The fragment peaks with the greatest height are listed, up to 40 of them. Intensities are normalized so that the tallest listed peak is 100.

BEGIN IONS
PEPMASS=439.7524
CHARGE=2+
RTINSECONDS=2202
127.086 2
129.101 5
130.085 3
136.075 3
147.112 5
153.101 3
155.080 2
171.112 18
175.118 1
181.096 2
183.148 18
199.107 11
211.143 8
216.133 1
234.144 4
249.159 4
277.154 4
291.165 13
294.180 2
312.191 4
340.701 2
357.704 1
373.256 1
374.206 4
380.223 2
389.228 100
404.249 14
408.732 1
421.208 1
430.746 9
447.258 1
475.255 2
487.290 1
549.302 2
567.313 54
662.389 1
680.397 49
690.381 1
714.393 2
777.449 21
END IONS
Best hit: TPIYLGSK
Estimated confidence: 0.99
Elemental formula: C41H67N9O12
Mass error: -0.8 ppm
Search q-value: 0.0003
Order not fixed by the main ion series: none
What each peak is:
y7(2+): 389.228
y5: 567.313
y6: 680.397
y7: 777.449
a2: 171.112
internal PI-CO: 183.148
y4: 404.249
y3: 291.165
b2: 199.107
precursor-H2O(2+): 430.746
internal PI: 211.143
y1-H2O: 129.101
y1: 147.112
b3: 312.191
internal IY-CO: 249.159
internal IY: 277.154
y2: 234.144
internal PIY: 374.206
Y immonium: 136.075
y1-NH3: 130.085
b3-H2O: 294.180
b4: 475.255
b2-H2O: 181.096
y5-H2O: 549.302
y7-H2O(2+): 380.223
y6(2+): 340.701
y6-H2O: 662.389
internal PIYL: 487.290
y2-H2O: 216.133
internal YLGS: 421.208
a4: 447.258

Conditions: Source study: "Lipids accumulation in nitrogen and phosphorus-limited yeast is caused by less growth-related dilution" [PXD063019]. Species listed for the study: Yarrowia lipolytica and Rhodotorula toruloides. Sample conditions: strain: IFO0880; material: cells; method: label-free data-dependent acquisition, Orbitrap Fusion Lumos. Cleavage enzyme: trypsin. The fragments were produced by HCD.